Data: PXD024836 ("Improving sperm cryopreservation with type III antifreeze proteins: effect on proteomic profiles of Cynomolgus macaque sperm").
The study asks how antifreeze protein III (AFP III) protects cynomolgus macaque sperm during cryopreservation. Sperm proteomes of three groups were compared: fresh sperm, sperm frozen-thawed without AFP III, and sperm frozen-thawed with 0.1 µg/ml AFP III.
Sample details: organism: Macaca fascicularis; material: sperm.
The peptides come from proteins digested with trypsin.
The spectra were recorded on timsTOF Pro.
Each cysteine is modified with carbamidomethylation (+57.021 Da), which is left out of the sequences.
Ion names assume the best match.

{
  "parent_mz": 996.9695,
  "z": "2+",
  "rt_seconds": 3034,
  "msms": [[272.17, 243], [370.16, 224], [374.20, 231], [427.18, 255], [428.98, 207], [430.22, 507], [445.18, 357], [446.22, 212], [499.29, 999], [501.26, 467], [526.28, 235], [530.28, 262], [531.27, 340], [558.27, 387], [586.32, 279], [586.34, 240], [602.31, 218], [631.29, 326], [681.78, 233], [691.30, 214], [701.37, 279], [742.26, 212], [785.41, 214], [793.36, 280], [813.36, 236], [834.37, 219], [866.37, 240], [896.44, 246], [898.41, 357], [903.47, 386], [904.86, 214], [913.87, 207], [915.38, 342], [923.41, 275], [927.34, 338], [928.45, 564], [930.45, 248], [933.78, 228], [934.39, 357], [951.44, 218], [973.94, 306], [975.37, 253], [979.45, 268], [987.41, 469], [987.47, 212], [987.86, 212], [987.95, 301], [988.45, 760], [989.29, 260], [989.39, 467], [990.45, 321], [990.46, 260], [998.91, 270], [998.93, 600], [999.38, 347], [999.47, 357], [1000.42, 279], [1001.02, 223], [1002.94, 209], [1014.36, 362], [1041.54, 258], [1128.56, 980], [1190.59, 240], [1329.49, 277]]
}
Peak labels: 499.29 is y4+; 1128.56 is y10+; 988.45 is parent-NH3++; 928.45 is y8+; 558.27 is b5+; 445.18 is b4+; 934.39 is b8-H2O+; 987.95 is parent-H2O++; 1041.54 is y9+; 427.18 is b4-H2O+; 586.34 is y5+
Likeliest peptide: TIDDICFSLNNNSPNIR
Estimated confidence: 90%
Chemical formula: C83H133N25O30S | Mass error: -6.3 ppm | Measured neutral mass: 1991.924 Da | Peptide ends: one end was not made by the enzyme | Stretches of unproven order: T1-D4, C6-F7, P14-R17